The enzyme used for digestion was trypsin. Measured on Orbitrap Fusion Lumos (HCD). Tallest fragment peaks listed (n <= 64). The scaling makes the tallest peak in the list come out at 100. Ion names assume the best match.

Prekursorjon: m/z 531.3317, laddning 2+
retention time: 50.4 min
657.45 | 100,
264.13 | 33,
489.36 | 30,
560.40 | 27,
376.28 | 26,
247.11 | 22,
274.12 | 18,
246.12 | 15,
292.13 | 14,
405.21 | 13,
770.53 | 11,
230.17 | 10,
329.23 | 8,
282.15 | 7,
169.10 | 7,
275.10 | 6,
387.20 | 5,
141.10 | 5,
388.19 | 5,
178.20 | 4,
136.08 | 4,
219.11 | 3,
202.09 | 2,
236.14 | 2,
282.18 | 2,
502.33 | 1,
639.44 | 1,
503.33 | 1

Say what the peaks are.
| m/z | ion |
|---|---|
| 376.28 | y1 +K[TMT6plex] |
| 489.36 | y2 +L |
| 560.40 | y3 +A |
| 657.45 | y4 +P |
| 329.23 | y4 2+ |
| 770.53 | y5 +L |
| 292.13 | b2 +QY |
| 405.21 | b3 +L |
| 639.44 | y4-H2O |
| 274.12 | b2-H2O |
| 275.10 | b2-NH3 |
| 387.20 | b3-H2O |
| 388.19 | b3-NH3 |
| 264.13 | a2 |
| 141.10 | int PA-CO |
| 169.10 | int PA |
| 282.18 | int LPA |
| 136.08 | Y immonium |
| 230.17 | cleaved tag |

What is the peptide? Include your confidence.
QYLPALK[TMT6plex]
Confidence: confident, 99%